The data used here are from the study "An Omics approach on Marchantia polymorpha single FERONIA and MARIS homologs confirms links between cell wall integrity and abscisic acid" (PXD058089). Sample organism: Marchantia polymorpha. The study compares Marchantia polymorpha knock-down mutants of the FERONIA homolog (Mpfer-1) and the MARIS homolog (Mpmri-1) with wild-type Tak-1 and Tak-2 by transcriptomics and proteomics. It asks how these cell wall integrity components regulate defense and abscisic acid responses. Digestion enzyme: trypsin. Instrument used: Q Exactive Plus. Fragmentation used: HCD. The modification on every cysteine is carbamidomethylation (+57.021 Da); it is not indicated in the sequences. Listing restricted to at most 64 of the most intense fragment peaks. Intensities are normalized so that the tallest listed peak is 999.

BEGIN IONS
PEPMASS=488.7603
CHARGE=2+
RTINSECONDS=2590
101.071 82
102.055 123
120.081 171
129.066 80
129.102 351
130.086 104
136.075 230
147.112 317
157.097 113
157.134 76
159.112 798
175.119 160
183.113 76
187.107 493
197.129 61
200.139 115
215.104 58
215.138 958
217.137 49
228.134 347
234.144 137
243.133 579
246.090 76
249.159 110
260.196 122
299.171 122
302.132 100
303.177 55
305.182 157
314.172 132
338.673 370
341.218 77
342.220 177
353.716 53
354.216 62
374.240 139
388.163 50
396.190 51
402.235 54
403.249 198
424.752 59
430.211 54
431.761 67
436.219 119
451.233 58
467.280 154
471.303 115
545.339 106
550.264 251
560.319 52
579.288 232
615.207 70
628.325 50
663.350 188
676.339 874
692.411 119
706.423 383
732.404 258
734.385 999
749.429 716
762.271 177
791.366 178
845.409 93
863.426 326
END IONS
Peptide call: LEAINMASK 0.99
Formula: C41H73N11O14S
Calculated mass: 975.5059 Da
Share of listed intensity explained: 38%
Cleavages seen: 8 of 8
Measured neutral mass: 975.506 Da
Labelled peaks: 102.055 imm E, 129.102 y1-H2O, 130.086 y1-NH3, 147.112 y1, 215.138 a2, 234.144 y2, 243.133 b2, 299.171 internal AIN, 305.182 y3, 314.172 b3, 430.211 internal AINM, 436.219 y4, 550.264 y5, 663.350 y6, 734.385 y7, 845.409 y8-H2O, 863.426 y8